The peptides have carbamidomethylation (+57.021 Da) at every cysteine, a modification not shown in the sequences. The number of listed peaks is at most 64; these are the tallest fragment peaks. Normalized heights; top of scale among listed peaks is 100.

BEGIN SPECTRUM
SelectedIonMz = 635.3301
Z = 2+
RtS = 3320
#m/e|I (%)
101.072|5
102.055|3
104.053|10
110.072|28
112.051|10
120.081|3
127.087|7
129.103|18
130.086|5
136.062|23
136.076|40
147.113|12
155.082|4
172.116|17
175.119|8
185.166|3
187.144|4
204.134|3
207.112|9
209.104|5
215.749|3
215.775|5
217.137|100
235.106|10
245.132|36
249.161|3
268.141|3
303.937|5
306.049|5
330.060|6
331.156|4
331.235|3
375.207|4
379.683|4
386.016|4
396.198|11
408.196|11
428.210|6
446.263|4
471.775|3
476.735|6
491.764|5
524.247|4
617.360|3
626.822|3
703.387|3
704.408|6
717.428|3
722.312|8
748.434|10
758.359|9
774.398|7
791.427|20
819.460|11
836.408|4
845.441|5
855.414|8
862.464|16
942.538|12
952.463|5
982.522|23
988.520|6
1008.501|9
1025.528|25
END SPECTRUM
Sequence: MIYASSK(carb)DAIK (prob. 0.90)
Modified residues: carbamylation on K7; Precursor mass error: +1.7 ppm; Intensity explained: 52%; Bond coverage: 7 of 10; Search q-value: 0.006; Precursor neutral mass: 1268.646 Da; Order taken from the database: M1-I2, A9-I10
Fragment ions: 147.113 y1; 331.235 y3; 446.263 y4; 617.360 y5; 791.427 y7; 862.464 y8; 1025.528 y9; 245.132 b2; 408.196 b3; 129.103 y1-H2O; 130.086 y1-NH3; 774.398 y7-NH3; 845.441 y8-NH3; 1008.501 y9-NH3; 217.137 a2; 626.822 p-NH3 2+; 207.112 internal YA-CO; 235.106 internal YA; 104.053 immonium M; 136.076 immonium Y

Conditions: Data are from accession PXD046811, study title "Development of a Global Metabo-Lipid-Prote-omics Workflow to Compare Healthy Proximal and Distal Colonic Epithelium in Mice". Material from Mus musculus was analysed. Experimental condition: genotype: wild type; health: healthy. Digestion was done with trypsin. Which instrument and fragmentation? Q Exactive HF-X and HCD.